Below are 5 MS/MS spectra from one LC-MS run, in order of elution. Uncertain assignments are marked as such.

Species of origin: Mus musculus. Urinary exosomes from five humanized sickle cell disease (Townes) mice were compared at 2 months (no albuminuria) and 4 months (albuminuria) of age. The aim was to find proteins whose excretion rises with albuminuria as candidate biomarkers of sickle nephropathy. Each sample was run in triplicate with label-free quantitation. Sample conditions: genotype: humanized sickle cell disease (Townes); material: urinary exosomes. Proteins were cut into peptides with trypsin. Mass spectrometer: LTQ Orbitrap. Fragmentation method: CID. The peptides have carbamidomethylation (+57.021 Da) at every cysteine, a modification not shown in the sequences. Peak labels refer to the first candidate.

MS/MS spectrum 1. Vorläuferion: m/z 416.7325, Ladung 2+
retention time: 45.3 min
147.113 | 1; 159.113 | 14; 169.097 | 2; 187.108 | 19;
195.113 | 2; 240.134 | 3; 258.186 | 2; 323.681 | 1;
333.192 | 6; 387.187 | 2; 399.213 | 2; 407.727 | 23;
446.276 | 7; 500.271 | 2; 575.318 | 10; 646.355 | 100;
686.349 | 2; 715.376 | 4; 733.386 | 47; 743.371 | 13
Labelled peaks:
147.113 → y1 +K
333.192 → y2 +W
446.276 → y3 +L
575.318 → y4 +E
646.355 → y5 +A
323.681 → y5(2+)
733.386 → y6 +S
187.108 → b2 +VS
387.187 → b4 +AE
500.271 → b5 +L
686.349 → b6 +W
715.376 → y6-H2O
169.097 → b2-H2O
240.134 → b3-H2O
159.113 → a2
407.727 → parent-H2O(2+)
Candidates, best first: {"VSAELWK": "favoured, 65%", "VSAEIWK": "outside chance, 35%"}
I/L variants: identical fragment masses.

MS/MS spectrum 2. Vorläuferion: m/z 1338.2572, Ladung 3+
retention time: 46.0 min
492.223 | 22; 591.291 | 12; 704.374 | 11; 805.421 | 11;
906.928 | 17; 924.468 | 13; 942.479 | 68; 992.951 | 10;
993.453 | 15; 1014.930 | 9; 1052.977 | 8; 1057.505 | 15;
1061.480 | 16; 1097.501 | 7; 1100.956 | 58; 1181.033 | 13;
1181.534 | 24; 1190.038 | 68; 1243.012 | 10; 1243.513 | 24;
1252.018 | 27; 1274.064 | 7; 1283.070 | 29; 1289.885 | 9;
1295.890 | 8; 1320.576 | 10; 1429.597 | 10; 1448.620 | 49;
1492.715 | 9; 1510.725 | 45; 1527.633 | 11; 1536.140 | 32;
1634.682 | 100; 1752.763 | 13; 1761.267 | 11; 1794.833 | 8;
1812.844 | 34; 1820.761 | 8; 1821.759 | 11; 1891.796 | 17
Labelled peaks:
492.223 → y4
591.291 → y5 +V
704.374 → y6 +L
805.421 → y7 +T
942.479 → y8 +H
1057.505 → y9 +D
1510.725 → y13
1812.844 → y16 +SSQ
906.928 → y16(2+)
992.951 → y18(2+) +GD
1061.480 → y19(2+) +H
1190.038 → y21(2+) +WA
1283.070 → y23(2+) +AD
1448.620 → b13
1634.682 → b15 +AD
1820.761 → b16 +W
1891.796 → b17 +A
1014.930 → b18(2+) +H
1100.956 → b20(2+) +GD
1252.018 → b23(2+) +SSQ
1536.140 → b28(2+)
1761.267 → b32(2+)
924.468 → y8-H2O
1492.715 → y13-H2O
1794.833 → y16-H2O
1181.033 → y21-H2O(2+)
1181.534 → y21-NH3(2+)
1274.064 → y23-H2O(2+)
1243.012 → b23-H2O(2+)
1243.513 → b23-NH3(2+)
1527.633 → b28-NH3(2+)
1752.763 → b32-NH3(2+)
993.453 → y18(2+) iso1
1821.759 → b16 iso1
Candidates, best first: {"TNVCGMIQGTRDDADWAHGDSSQPEQVDHTLVGQCK": "probable, 90%"}
PTMs: only the fixed ones
From protein: Meprin A subunit alpha (Mep1a, P28825)

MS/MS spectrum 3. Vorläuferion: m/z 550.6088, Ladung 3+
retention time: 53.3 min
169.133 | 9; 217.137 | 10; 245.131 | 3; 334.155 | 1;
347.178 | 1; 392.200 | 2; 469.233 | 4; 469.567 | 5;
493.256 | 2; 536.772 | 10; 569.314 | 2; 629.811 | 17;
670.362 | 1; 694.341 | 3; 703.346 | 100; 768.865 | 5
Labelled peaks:
569.314 → y5
670.362 → y6 +T
493.256 → y9(2+) +SEV
536.772 → y10(2+) +S
629.811 → y11(2+) +W
703.346 → y12(2+) +F
469.233 → y12(3+)
768.865 → y13(2+) +M
245.131 → b2 +LM
392.200 → b3 +F
694.341 → y12-H2O(2+)
217.137 → a2
334.155 → internal FW
469.567 → y12(3+) iso1
Candidates, best first: {"LMFWSSEVTGSLHR": "secure, 99%"}
PTMs: none
From protein: Pro-epidermal growth factor (Egf, P01132)

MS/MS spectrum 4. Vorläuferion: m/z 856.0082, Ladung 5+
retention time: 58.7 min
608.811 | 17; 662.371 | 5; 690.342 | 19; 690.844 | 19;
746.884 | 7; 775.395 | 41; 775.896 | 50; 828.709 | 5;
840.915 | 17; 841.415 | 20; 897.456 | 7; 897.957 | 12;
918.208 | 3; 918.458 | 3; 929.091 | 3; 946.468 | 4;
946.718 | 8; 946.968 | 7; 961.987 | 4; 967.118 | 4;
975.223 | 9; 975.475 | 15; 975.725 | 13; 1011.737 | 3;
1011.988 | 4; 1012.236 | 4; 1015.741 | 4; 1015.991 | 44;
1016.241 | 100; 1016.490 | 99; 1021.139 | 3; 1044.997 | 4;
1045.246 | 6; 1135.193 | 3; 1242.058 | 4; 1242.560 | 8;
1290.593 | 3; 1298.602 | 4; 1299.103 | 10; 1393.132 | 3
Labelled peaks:
662.371 → y6
608.811 → y11(2+)
690.342 → y12(2+) +Y
746.884 → y13(2+) +L
775.395 → y14(2+) +G
840.915 → y15(2+) +M
897.456 → y16(2+) +L
1242.058 → b21(2+)
1298.602 → b22(2+) +L
690.844 → y12(2+) iso1
775.896 → y14(2+) iso1
841.415 → y15(2+) iso1
897.957 → y16(2+) iso1
1242.560 → b21(2+) iso1
1299.103 → b22(2+) iso1
Candidates, best first: {"TDYDNFLMAHLINEKDGETFQLMGLYGREPDLSSDIK": "uncertain, 60%"}

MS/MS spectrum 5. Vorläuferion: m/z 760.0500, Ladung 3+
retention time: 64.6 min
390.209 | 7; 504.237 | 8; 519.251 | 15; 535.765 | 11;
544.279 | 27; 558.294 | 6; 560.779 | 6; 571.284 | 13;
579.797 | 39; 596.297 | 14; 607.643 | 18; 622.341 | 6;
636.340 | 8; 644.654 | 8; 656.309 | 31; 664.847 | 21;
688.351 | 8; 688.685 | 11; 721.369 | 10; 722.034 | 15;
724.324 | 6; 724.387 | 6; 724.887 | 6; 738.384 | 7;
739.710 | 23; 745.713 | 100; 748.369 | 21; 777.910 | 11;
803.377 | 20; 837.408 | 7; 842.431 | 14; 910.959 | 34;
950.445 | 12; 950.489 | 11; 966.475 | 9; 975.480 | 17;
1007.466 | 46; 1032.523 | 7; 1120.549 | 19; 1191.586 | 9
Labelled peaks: no assignments
Candidates, best first: no reliable match